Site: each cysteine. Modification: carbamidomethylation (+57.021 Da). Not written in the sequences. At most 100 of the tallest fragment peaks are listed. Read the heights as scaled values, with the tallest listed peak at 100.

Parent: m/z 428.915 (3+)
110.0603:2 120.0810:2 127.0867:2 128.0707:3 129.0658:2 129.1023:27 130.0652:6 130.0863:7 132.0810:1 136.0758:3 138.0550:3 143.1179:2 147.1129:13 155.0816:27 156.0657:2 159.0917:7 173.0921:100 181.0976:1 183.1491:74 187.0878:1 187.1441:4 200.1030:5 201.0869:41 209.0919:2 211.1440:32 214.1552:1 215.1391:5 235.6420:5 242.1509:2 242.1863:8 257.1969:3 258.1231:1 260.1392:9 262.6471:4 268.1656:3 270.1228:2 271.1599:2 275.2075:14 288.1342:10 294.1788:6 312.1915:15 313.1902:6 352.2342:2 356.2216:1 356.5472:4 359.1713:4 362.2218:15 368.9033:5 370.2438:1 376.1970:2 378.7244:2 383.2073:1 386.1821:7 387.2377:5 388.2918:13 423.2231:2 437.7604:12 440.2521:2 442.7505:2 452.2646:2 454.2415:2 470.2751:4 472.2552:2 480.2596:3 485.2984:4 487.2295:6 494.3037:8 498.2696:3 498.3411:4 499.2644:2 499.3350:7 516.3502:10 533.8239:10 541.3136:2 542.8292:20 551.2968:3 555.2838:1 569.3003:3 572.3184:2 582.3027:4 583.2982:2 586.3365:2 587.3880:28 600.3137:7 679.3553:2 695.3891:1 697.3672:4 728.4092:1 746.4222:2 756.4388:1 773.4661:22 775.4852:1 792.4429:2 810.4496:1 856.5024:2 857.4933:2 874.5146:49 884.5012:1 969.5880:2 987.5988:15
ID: AEPLTWAQLKK
Confidence: 99%
PTMs: none
Elemental formula: C60H97N15O16
Share of listed intensity explained: 80%
Cleavages seen: 9 of 10
Order not shown by the fragments: A1-E2
Fragment ions: y1-H2O at 129.1023; y1-NH3 at 130.0863; y1 at 147.1129; immonium W at 159.0917; a2 at 173.0921; internal PL-CO at 183.1491; internal LT-CO at 187.1441; internal AQ at 200.1030; b2 at 201.0869; internal PL at 211.1440; internal QL-CO at 214.1552; internal LT at 215.1391; internal QL at 242.1509; internal LK at 242.1863; y2-H2O at 257.1969; internal WA at 258.1231; internal TW-CO at 260.1392; internal TW-H2O at 270.1228; y2 at 275.2075; internal TW at 288.1342; internal PLT-H2O at 294.1788; internal PLT at 312.1915; internal TWA at 359.1713; y9+++ at 362.2218; internal QLK at 370.2438; y6-NH3++ at 378.7244; internal WAQ at 386.1821; y6++ at 387.2377; y3 at 388.2918; y7++ at 437.7604; internal LTWA at 472.2552; y8-H2O++ at 485.2984; internal TWAQ at 487.2295; y8++ at 494.3037; internal PLTW at 498.2696; y4-H2O at 498.3411; internal WAQL at 499.2644; y4 at 516.3502; y9-H2O++ at 533.8239; y9++ at 542.8292; y5 at 587.3880; internal PLTWAQ at 697.3672; y6-NH3 at 756.4388; y6 at 773.4661; y7-H2O at 856.5024; y7-NH3 at 857.4933; y7 at 874.5146; y8-H2O at 969.5880; y8 at 987.5988

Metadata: Fragmentation: HCD. Material: synthetic peptides.